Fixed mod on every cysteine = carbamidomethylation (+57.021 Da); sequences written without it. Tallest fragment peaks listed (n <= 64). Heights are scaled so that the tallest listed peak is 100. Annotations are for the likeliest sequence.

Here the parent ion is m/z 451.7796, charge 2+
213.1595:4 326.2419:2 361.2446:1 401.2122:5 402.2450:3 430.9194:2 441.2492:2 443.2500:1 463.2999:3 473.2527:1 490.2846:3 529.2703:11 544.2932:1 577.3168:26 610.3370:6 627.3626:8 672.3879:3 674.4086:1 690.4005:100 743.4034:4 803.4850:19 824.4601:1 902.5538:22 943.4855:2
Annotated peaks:
* 361.2446 = y2 +K(hib)K
* 490.2846 = y3 +E
* 577.3168 = y4 +S
* 690.4005 = y5 +L
* 803.4850 = y6 +L
* 402.2450 = y6^2+
* 213.1595 = b2 +VL
* 326.2419 = b3 +L
* 672.3879 = y5-H2O
* 902.5538 = precursor
* 443.2500 = internal LLSE
* 544.2932 = internal LSEK(hib)
Possible peptides:
* VLLSEK(hib)K (75%)
* VLLSLETK (10%)
* another sequence or form (15%)
More than one sequence is compatible with the scan.
Measured neutral mass: 901.545 Da

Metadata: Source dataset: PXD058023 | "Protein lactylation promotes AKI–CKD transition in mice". The sample was taken from Mus musculus. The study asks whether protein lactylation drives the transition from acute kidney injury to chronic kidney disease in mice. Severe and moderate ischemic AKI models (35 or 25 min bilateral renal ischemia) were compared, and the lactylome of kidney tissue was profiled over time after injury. Conditions of this sample: material: kidney. The digest was prepared with trypsin. Data were collected on timsTOF Pro. Fragment m/z values are singly charged equivalents where a charge could be assigned, and as recorded otherwise.